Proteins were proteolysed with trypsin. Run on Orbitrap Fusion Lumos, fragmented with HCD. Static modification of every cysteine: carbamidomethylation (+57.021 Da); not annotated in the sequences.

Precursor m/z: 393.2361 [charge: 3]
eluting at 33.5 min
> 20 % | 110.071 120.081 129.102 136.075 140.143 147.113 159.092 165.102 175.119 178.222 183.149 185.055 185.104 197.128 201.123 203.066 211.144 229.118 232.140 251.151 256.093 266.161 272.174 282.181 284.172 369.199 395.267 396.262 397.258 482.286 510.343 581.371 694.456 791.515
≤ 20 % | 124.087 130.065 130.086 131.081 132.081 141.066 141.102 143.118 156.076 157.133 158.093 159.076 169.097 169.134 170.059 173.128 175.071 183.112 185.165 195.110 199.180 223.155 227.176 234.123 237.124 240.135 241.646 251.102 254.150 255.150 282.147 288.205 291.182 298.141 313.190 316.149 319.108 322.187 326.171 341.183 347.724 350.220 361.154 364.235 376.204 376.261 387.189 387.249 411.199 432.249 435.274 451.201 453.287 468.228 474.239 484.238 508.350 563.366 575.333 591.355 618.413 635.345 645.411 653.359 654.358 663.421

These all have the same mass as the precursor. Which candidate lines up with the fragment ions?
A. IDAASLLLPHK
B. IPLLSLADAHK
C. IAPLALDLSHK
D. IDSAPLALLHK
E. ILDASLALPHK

D, i.e. IDSAPLALLHK. b and y ion matches: 3 for A, 4 for B, 4 for C, 12 for D and 3 for E.

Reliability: 0.99
Fragment ions: 147.113 = y1 | 284.172 = y2 | 397.258 = y3 | 510.343 = y4 | 581.371 = y5 | 694.456 = y6 | 791.515 = y7 | 396.262 = y7^2 | 229.118 = b2 | 316.149 = b3 | 387.189 = b4 | 484.238 = b5 | 129.102 = y1-H2O | 130.086 = y1-NH3 | 266.161 = y2-H2O | 298.141 = b3-H2O | 201.123 = a2 | 282.181 = internal APL | 364.235 = internal LLH | 395.267 = internal PLAL | 435.274 = internal ALLH | 508.350 = internal PLALL | 645.411 = internal PLALLH | 110.071 = imm H